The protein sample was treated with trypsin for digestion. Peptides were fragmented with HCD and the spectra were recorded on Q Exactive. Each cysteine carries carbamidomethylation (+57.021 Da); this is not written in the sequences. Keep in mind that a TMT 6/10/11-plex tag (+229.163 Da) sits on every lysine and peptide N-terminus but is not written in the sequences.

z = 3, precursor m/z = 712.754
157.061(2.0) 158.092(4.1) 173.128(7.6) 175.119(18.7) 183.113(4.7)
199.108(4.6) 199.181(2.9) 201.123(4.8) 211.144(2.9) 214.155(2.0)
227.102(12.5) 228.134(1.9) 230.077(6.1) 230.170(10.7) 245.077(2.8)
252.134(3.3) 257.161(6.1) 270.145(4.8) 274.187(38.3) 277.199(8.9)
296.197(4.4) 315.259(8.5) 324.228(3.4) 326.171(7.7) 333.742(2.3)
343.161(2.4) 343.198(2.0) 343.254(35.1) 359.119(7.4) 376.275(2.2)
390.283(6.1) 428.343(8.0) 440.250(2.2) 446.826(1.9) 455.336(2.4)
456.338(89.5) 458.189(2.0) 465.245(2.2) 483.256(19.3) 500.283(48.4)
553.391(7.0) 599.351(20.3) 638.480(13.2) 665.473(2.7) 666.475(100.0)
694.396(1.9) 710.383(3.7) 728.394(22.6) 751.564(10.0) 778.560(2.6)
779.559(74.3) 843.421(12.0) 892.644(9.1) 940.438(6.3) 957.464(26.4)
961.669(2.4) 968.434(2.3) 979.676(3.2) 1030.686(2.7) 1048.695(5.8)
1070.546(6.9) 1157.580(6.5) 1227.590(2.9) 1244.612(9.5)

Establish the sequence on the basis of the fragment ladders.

Converting the precursor at m/z 712.754 (3+) to neutral mass gives 2135.240 Da.

The y ladder begins at 19.018 (water plus a proton) and is read from the C-terminus:
y1 175.119: +156.101 = R
y2 274.187: +99.068 = V
y4 500.283: +226.096 = a gap that may be E + P (this step gives no order)
y5 599.351: +99.068 = V
y6 728.394: +129.043 = E
y7 843.421: +115.027 = D
y8 957.464: +114.043 = N
y9 1070.546: +113.082 = L/I
y10 1157.580: +87.034 = S
y11 1244.612: +87.032 = S
Intact peptide (MH+) less the final y ion: 891.64 = a gap that this step does not resolve

b series read N-terminus first; origin at a proton (1.007):
b1 343.254: +342.247 = L/I with the terminal +229.16
b2 456.338: +113.084 = L/I
b3 553.391: +97.053 = P
b4 666.475: +113.084 = L/I
b5 779.559: +113.084 = L/I
b6 892.644: +113.085 = L/I
b7 979.676: +87.032 = S

Reading, N- to C-terminus: LLPLLLSSLNDEV(226.096 Da)VR (unresolved stretches are given as masses). Any L could be I.

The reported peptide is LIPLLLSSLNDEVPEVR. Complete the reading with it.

226.096 Da is PE, whose residues add up to 226.095.
Total: 2135.240 Da calculated, 2135.240 Da from the precursor.

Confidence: 99%
Annotated peaks: 158.092: y1-NH3 | 173.128: int(LS-CO) | 175.119: y1 | 183.113: int(LS-H2O) | 199.108: int(PE-CO) | 201.123: int(LS) | 211.144: int(IP) | 227.102: int(PE) | 228.134: int(LN) | 230.077: int(ND) | 230.170: whole tag | 245.077: int(DE) | 257.161: y2-NH3 | 274.187: y2 | 315.259: a1 | 324.228: int(IPL) | 326.171: int(EVP) | 343.161: int(LND) | 343.254: b1 | 359.119: int(NDE) | 428.343: a2 | 456.338: b2 | 458.189: int(NDEV) | 483.256: y4-NH3 | 500.283: y4 | 553.391: b3 | 599.351: y5 | 638.480: a4 | 666.475: b4 | 710.383: y6-H2O | 728.394: y6 | 751.564: a5 | 779.559: b5 | 843.421: y7 | 892.644: b6 | 940.438: y8-NH3 | 957.464: y8 | 961.669: b7-H2O | 979.676: b7 | 1048.695: b8-H2O | 1070.546: y9 | 1157.580: y10 | 1227.590: y11-NH3 | 1244.612: y11